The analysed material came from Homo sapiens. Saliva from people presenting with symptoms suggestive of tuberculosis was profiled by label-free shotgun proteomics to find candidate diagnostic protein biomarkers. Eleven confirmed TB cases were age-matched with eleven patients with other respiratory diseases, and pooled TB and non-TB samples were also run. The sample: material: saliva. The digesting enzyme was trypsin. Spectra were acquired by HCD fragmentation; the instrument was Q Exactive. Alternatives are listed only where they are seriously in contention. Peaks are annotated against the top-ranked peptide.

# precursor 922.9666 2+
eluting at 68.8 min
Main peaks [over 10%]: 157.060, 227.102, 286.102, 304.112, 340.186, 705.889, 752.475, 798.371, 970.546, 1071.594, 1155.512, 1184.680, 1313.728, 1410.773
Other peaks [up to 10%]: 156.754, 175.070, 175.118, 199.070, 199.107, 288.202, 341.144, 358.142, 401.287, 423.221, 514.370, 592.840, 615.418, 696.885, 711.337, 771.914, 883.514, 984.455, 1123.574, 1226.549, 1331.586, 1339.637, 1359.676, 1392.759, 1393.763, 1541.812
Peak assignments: 175.12 is y1; 288.20 is y2; 401.29 is y3; 514.37 is y4; 615.42 is y5; 752.48 is y6; 883.51 is y7; 970.55 is y8; 1071.59 is y9; 1184.68 is y10; 592.84 is y10++; 1313.73 is y11; 1410.77 is y12; 705.89 is y12++; 1541.81 is y13; 175.07 is b2; 304.11 is b3; 1392.76 is y12-H2O; 696.89 is y12-H2O++; 157.06 is b2-H2O; 286.10 is b3-H2O; 199.11 is internal PE-CO; 227.10 is internal PE; 340.19 is internal PEL; 358.14 is internal EMP; 1393.76 is y12-H2O 13C
Leading candidate: SSEMPELTSMHTLLLR
Confidence: 0.99
Modified residues: none
Calculated monoisotopic mass: 1843.9172 Da
Intensity explained: 85%
Cleavages seen: 14 of 15
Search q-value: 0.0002
From protein: Myeloperoxidase (MPO, P05164)
Protein positions: 406-421
Order not shown by the fragments: none
Likely co-fragmented peptide: VLSAMINSNDDNGVLAGNWSGTYTGGR/3 at m/z 923.77, with 711.34 is y7; 798.37 is y8; 984.46 is y9; 1155.51 is y11; 1226.55 is y12; 1331.59 is b13; 1339.64 is y13